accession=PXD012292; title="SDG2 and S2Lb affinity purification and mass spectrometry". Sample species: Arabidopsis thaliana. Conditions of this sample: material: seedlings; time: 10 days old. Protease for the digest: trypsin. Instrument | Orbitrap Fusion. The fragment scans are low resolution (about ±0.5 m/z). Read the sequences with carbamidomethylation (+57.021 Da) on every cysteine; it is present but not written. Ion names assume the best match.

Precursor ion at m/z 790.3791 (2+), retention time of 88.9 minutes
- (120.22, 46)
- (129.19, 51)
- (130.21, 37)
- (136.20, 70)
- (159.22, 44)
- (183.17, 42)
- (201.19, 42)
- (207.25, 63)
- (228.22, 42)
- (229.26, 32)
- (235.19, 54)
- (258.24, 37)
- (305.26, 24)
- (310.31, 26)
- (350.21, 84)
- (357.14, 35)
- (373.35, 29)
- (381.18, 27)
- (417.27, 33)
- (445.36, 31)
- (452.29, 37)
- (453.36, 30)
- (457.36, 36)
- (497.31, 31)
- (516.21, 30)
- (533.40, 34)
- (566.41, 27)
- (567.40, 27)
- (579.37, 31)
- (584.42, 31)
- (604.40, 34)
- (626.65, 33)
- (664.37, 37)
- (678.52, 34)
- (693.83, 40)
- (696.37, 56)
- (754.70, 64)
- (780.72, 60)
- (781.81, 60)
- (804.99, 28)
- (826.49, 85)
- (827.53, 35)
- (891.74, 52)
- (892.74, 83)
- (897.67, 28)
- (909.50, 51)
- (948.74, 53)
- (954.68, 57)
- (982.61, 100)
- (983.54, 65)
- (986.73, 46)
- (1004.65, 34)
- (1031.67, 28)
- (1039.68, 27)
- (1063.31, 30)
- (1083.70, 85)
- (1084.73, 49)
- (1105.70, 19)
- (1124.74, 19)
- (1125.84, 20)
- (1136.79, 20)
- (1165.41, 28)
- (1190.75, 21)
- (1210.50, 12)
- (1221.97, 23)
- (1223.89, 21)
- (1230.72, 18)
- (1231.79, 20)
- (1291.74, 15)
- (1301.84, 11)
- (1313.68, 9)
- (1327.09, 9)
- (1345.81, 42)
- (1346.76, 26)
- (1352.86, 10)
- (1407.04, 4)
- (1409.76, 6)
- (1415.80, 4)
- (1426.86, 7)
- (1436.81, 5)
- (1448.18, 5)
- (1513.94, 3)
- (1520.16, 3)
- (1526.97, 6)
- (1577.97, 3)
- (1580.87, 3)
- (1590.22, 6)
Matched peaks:
- 120.22: imm F
- 129.19: y1-H2O
- 136.20: imm Y
- 159.22: imm W
- 207.25: a2
- 235.19: b2
- 305.26: y3
- 350.21: b3
- 452.29: y4
- 497.31: b4
- 826.49: y7
- 827.53: y7 isotope
- 982.61: y9
- 983.54: y9 isotope
- 1083.70: y10
- 1084.73: y10 isotope
- 1230.72: y11
- 1345.81: y12
- 1415.80: b13-H2O
Sequence: AYDFTGVTSWFASK (very high, 99%)
Mods: none
Formula: C75H102N16O22
Calculated mass: 1578.7355 Da
Explained intensity: 34%
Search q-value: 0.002
Neutral mass: 1578.744 Da
Residues whose order the peaks leave open: A1-Y2, G6-V7, T8-W10, A12-K14